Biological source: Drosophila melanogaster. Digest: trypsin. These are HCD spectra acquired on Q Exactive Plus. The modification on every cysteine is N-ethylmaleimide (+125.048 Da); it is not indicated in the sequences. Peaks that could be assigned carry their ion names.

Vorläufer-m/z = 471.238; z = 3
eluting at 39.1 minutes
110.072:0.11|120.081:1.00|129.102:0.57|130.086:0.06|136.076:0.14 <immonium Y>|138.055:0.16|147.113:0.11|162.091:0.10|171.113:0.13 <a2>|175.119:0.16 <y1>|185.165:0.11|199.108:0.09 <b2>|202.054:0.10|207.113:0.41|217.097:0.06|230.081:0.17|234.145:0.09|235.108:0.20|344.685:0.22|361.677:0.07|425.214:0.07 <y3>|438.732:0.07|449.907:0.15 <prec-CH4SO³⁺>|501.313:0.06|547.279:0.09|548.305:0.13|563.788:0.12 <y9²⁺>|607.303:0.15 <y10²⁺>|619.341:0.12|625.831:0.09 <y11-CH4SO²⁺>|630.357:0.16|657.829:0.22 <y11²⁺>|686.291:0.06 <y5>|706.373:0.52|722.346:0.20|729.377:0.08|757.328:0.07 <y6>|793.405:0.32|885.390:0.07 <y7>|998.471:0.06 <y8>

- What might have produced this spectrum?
  PTSKLQANM(+15.99)SYR - 0.99

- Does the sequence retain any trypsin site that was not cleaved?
  1 skipped, after K4.

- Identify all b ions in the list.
  b2.